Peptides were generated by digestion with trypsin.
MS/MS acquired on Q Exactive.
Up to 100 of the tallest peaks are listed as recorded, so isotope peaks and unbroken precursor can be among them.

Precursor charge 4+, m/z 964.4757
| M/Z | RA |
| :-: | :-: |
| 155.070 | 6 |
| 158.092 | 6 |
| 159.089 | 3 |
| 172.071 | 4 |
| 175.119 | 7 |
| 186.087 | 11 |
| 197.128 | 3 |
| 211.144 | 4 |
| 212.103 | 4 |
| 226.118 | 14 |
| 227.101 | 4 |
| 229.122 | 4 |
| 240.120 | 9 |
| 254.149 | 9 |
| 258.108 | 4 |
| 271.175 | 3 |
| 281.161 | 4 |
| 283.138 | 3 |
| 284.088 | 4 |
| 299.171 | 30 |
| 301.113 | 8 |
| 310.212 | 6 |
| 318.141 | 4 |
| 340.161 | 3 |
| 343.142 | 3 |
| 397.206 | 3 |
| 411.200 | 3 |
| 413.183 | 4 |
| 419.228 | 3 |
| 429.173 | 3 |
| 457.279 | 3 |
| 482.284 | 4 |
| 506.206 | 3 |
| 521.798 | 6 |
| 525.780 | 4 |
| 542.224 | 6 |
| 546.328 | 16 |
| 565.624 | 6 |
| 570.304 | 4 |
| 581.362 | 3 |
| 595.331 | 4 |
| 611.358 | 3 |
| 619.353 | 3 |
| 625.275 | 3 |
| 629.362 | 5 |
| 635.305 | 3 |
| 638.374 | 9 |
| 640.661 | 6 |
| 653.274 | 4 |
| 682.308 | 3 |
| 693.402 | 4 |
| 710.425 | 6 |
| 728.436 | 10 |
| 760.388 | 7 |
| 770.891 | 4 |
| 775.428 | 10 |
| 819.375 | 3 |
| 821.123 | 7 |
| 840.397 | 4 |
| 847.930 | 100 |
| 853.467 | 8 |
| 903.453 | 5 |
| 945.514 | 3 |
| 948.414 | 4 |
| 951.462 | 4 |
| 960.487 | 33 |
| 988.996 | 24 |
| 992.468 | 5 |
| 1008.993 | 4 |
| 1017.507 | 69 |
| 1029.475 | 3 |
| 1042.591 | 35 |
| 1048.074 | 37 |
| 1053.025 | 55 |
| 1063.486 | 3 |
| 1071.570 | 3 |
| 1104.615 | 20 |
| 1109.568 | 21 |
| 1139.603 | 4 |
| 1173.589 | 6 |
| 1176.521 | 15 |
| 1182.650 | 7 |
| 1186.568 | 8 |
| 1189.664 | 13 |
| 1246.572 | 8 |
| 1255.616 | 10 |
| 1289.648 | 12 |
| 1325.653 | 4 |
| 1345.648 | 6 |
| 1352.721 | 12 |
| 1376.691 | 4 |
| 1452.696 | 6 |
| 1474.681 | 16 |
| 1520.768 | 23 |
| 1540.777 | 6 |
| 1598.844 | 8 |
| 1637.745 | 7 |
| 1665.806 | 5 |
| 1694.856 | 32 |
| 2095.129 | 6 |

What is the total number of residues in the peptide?
Peptide length = 36 residues.

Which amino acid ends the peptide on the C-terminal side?
It is arginine (R).

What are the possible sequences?
NALPEWETTGFVEYIAGGPQPGGMYFPVAHGVHAVR (confident)

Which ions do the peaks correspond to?
- 847.930: y16^2
- 1017.507: y20^2
- 1053.025: y21^2
- 1042.591: y10
- 960.487: y18^2
- 1694.856: y16
- 299.171: b3
- 988.996: y19^2
- 1109.568: y22^2
- 1474.681: b13
- 226.118: internal PQ
- 1189.664: y11
- 1352.721: y12
- 186.087: b2
- 775.428: y7
- 1255.616: y24^2
- 638.374: y6
- 1246.572: b11
- 175.119: y1
- 1637.745: b14
- 1540.777: y14
- 521.798: y10^2
- 1345.648: b12
- 565.624: y16^3
- 158.092: a2
- 542.224: internal PEWE
- 640.661: y18^3
- 1665.806: y31^2
- 903.453: y17-NH3^2
- 212.103: internal GGP
- 413.183: internal PEW
- 1008.993: y20-NH3^2
- 595.331: y11^2
- 770.891: y14^2
- 227.101: internal PE
- 211.144: internal LP
- 281.161: b3-H2O
- 653.274: internal PGGMYF
- 482.284: y4
- 283.138: internal GPQ
- 506.206: internal PGGMY
- 340.161: internal GGPQ
- 197.128: internal PV
- 271.175: a3
- 159.089: W immonium
- 343.142: internal PGGM